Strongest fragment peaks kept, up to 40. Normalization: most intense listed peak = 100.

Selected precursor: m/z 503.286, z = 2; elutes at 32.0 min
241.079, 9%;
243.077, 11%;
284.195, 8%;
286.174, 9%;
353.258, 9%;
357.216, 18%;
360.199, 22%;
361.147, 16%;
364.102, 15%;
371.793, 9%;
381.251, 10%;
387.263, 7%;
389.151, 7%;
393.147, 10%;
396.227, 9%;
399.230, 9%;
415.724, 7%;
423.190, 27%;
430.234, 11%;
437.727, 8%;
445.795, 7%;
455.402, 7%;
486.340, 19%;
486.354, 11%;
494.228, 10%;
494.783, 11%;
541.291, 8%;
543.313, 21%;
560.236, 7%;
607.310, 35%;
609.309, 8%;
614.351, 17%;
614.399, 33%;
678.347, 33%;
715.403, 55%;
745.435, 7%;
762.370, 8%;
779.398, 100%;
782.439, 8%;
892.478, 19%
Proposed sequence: LLTALAM(ox)EK
Conf.: near certain
Mods: oxidation on M7 | Theoretical neutral mass: 1004.5576 Da | Backbone bonds with an ion: 6 of 8 | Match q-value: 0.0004 | Measured neutral mass: 1004.557 Da | Order not shown by the fragments: M7-K9
Fragment matches: 423.190 = y3 +M(ox)EK | 494.228 = y4 +A | 607.310 = y5 +L | 678.347 = y6 +A | 779.398 = y7 +T | 892.478 = y8 +L | 543.313 = y5-CH4SO | 614.351 = y6-CH4SO | 762.370 = y7-NH3 | 381.251 = b4-H2O | 286.174 = internal-LTA

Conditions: The sample material stems from Brucella abortus. Recorded for this sample: material: cell lysate; extract: Strep-tag affinity pull-down of MpcA (MagStrep XT beads). The protein sample was treated with trypsin for digestion. Spectra from timsTOF Pro.